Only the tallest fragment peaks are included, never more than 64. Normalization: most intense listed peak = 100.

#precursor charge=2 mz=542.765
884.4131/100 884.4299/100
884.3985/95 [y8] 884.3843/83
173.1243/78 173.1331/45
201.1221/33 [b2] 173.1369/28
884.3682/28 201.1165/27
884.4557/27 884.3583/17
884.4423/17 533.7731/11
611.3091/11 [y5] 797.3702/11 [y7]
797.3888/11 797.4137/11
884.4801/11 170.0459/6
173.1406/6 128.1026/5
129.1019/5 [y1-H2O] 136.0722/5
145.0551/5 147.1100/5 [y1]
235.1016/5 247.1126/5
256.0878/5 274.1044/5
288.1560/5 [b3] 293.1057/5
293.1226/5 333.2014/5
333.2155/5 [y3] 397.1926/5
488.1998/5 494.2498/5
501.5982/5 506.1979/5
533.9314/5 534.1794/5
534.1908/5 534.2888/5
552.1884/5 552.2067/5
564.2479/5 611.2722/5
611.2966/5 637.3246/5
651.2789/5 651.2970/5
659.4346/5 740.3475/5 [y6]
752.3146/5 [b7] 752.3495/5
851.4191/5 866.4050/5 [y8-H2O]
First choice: SISGEYDVSK (confidence 99%)
Chemical formula: C46H73N11O19
Calculated monoisotopic mass: 1083.5084 Da
Matched intensity: 20%
Stretches of unproven order: S1-I2, Y6-D7, V8-S9

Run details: This one is from Chlamydomonas reinhardtii. Protein digestion was performed with trypsin. Note that the instrument was TripleTOF 5600.